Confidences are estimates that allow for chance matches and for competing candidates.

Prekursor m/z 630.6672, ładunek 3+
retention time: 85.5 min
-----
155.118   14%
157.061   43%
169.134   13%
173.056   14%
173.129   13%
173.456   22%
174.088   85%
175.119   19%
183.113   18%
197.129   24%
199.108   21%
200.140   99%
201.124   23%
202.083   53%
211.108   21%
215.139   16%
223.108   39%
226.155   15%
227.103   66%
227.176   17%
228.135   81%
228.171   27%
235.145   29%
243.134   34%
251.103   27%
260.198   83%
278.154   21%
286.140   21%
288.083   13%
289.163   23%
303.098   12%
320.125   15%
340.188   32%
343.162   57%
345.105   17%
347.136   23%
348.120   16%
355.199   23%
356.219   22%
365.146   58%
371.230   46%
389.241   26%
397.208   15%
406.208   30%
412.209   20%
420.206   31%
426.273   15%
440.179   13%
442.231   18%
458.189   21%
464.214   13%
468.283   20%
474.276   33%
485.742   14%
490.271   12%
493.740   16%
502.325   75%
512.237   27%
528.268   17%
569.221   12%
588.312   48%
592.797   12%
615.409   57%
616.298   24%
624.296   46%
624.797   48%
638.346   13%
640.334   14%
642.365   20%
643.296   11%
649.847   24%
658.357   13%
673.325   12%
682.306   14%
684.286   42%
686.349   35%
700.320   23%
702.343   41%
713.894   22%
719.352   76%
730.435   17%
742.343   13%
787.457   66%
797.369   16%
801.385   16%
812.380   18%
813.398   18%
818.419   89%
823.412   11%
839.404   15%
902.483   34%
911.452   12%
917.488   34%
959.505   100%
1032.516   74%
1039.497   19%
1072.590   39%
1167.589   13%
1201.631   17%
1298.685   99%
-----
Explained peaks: y9+ at 959.505 | y12+ at 1298.685 | a2+ at 174.088 | y2+ at 260.198 | y4+ at 502.325 | y7+ at 787.457 | b3+ at 365.146 | int. IGDG at 343.162 | y5+ at 615.409 | b2+ at 202.083 | y3-H2O+ at 371.230 | y10+ at 1072.590 | y8+ at 902.483 | int. PEI at 340.188 | int. PEIGD at 512.237 | y3+ at 389.241 | y12++ at 649.847 | b3-H2O+ at 347.136 | int. KPE at 355.199 | y13++ at 713.894 | int. ILE at 356.219 | int. IGD at 286.140 | int. KPEI at 468.283 | int. GDGD at 345.105 | y11+ at 1201.631 | y6+ at 730.435 | b7-NH3+ at 801.385 | b3-NH3+ at 348.120 | int. PEIG at 397.208 | b4+ at 464.214 | int. DGD at 288.083
ID: NSYVKPEIGDGDILEIK
Confidence: high, 99%
Molecular formula: C84H136N20O29 | Calculated mass: 1888.9782 Da | Explained intensity: 40% | Bond coverage: 14 of 16 | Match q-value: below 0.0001 | From protein: DNA mismatch repair protein MutS (mutS, Q8RFK2) | Residues: 588-604 | Neutral mass: 1888.980 Da | Residues the ladder does not order: N1-S2, I16-K17

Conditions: Sample: Fusobacterium nucleatum subsp. nucleatum ATCC 23726. Recorded for this sample: strain: ATCC 23726; material: cells; genome: NZ_CP028109.1. Enzyme used for proteolysis: trypsin. Setup: Orbitrap Fusion, HCD.